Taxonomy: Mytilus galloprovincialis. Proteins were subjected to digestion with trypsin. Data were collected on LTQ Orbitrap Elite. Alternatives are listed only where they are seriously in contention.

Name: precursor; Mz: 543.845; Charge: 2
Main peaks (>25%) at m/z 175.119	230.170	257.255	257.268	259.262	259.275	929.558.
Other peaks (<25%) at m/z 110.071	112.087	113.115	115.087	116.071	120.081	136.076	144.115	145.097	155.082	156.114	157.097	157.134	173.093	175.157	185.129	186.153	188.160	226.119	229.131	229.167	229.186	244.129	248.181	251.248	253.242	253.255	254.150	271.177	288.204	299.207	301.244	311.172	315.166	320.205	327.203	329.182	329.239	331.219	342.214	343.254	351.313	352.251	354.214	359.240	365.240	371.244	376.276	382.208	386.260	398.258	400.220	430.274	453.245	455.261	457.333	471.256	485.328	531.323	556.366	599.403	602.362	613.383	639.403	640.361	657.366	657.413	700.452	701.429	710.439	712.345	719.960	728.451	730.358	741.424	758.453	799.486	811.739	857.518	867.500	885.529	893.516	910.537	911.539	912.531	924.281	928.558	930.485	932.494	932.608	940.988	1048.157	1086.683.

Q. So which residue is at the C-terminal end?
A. It is arginine (R).

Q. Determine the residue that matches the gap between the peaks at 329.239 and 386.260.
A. The step is 57.021; glycine (G) has residue mass 57.021 and matches it.

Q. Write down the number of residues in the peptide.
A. Its length is 9 residues.

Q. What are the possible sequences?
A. (tmt)-VGVATAALR (prob. 0.99)

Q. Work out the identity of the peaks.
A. {"immonium R-NH3": 112.087, "y1": 175.119, "internal ATA-H2O": 226.119, "whole tag": 230.170, "internal ATA": 244.129, "y2-NH3": 271.177, "y2": 288.204, "a1": 301.244, "internal ATAA": 315.166, "internal GVAT": 329.182, "b1": 329.239, "y3-NH3": 342.214, "y3": 359.240, "b2": 386.260, "y4": 430.274, "a3": 457.333, "b3": 485.328, "y5": 531.323, "b4": 556.366, "y6": 602.362, "b5-H2O": 639.403, "b5": 657.413, "a6": 700.452, "y7": 701.429, "b6-H2O": 710.439, "b6": 728.451, "y8-NH3": 741.424, "y8": 758.453, "b7": 799.486, "prec": 1086.683}

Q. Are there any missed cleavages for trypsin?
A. The peptide contains none.